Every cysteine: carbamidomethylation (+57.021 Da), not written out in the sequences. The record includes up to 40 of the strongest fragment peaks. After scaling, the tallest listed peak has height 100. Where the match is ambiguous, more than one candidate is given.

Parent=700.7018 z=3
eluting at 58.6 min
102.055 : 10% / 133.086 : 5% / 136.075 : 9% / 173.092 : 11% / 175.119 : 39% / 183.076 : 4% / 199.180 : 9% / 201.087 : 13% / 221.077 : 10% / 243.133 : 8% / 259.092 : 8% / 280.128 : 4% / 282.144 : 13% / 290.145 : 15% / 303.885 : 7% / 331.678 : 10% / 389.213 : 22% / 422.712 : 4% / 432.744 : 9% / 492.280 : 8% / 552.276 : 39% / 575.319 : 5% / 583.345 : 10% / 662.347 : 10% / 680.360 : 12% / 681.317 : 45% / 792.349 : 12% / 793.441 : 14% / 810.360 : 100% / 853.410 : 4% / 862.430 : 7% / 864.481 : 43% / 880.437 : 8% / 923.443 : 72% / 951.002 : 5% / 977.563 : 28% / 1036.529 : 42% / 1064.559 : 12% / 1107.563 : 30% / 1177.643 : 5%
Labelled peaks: 175.12 (y1), 290.15 (y2), 389.21 (y3), 552.28 (y4), 681.32 (y5), 810.36 (y6), 923.44 (y7), 1036.53 (y8), 1107.56 (y9), 201.09 (b2), 880.44 (b9), 1064.56 (b11), 1177.64 (b12), 792.35 (y6-H2O), 183.08 (b2-H2O), 280.13 (b3-H2O), 862.43 (b9-H2O), 102.06 (a1), 173.09 (a2), 243.13 (internal-LE), 259.09 (internal-EE), 282.14 (internal-PPS), 492.28 (internal-PPSPL), 583.35 (internal-PLTSLA), 136.08 (immonium Y)
Proposed peptide: EAPPSPLTSLALLEEYVDR
Probability: 99%
PTMs: none
Chemical formula: C94H150N22O32
Theoretical neutral mass: 2099.0787 Da
Mass error: +2.3 ppm
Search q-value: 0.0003
Species: Homo sapiens
Neutral mass: 2099.084 Da
Residues the ladder does not order: E1-A2, P3-S9

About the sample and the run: Derived from Homo sapiens. The sample: material: right atrium biopsy; clinical group: mitral valve regurgitation; fraction: 9. Enzyme: trypsin. Fragmentation: HCD; instrument: Q Exactive.